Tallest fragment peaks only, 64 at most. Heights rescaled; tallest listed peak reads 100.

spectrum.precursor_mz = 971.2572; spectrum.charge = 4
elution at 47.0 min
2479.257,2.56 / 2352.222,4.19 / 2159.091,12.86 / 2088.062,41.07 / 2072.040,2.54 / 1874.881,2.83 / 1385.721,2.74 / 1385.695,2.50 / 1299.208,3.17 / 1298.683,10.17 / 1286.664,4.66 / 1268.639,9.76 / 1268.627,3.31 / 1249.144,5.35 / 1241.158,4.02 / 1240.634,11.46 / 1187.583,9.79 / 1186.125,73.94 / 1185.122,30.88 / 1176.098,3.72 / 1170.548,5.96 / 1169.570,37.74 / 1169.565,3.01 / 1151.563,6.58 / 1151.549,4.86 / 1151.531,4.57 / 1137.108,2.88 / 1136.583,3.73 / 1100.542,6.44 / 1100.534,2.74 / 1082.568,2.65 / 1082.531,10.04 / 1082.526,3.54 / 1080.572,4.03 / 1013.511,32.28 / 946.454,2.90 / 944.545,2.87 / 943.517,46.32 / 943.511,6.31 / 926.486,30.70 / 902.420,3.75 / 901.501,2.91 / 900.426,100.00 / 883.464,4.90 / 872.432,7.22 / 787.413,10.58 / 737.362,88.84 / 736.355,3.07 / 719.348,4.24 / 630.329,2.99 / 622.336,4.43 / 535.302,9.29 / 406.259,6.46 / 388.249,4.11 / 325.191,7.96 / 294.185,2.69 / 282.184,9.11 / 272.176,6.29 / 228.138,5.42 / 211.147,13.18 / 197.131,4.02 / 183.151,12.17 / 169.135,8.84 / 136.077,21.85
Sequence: (+304.21)-TESDYLSSVVQPLAPVQGGEFSTLEPPSFSRPR - confident
Modifications: an iTRAQ 8-plex tag on the N-terminus | Molecular formula: C166[13C]7H269N44[15N]O56 | Mass error: +5.3 ppm | Matched intensity: 63% | Bonds covered: 17 of 32 | Residues the ladder does not order: P15-V16, Q17-E25, P26-R31, P32-R33
Explained peaks:
2479.257,2.56 "y23-H2O" / 2352.222,4.19 "y22-NH3" / 2159.091,12.86 "y20" / 2088.062,41.07 "y19" / 2072.040,2.54 "none" / 1874.881,2.83 "y17-NH3" / 1385.721,2.74 "b10" / 1385.695,2.50 "none" / 1299.208,3.17 "none" / 1298.683,10.17 "y24 2+" / 1286.664,4.66 "b9" / 1268.639,9.76 "none" / 1268.627,3.31 "b9-H2O" / 1249.144,5.35 "y23 2+" / 1241.158,4.02 "none" / 1240.634,11.46 "y23-NH3 2+" / 1187.583,9.79 "b8" / 1186.125,73.94 "none" / 1185.122,30.88 "y22 2+" / 1176.098,3.72 "y22-H2O 2+" / 1170.548,5.96 "none" / 1169.570,37.74 "none" / 1169.565,3.01 "b8-H2O" / 1151.563,6.58 "none" / 1151.549,4.86 "none" / 1151.531,4.57 "none" / 1137.108,2.88 "none" / 1136.583,3.73 "y21 2+" / 1100.542,6.44 "b7" / 1100.534,2.74 "none" / 1082.568,2.65 "none" / 1082.531,10.04 "b7-H2O" / 1082.526,3.54 "none" / 1080.572,4.03 "none" / 1013.511,32.28 "b6" / 946.454,2.90 "y17 2+" / 944.545,2.87 "none" / 943.517,46.32 "none" / 943.511,6.31 "y8" / 926.486,30.70 "y8-NH3" / 902.420,3.75 "none" / 901.501,2.91 "none" / 900.426,100.00 "b5" / 883.464,4.90 "none" / 872.432,7.22 "a5" / 787.413,10.58 "none" / 737.362,88.84 "b4" / 736.355,3.07 "none" / 719.348,4.24 "b4-H2O" / 630.329,2.99 "none" / 622.336,4.43 "b3" / 535.302,9.29 "b2" / 406.259,6.46 "b1" / 388.249,4.11 "none" / 325.191,7.96 "none" / 294.185,2.69 "none" / 282.184,9.11 "int(PLA)" / 272.176,6.29 "y2" / 228.138,5.42 "none" / 211.147,13.18 "none" / 197.131,4.02 "int(PV)" / 183.151,12.17 "none" / 169.135,8.84 "int(PV-CO)" / 136.077,21.85 "immonium Y"

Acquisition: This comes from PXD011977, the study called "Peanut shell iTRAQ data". Sample organism: Arachis hypogaea. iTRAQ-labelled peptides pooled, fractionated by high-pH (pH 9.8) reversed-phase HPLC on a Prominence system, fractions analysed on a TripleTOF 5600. Experimental condition: run type: fraction series; material: shell; extract: high-pH reversed-phase peptide fraction; itraq channels: mixed treatment conditions. Proteins were digested with trypsin. Tandem mass spectra were obtained on TripleTOF 5600.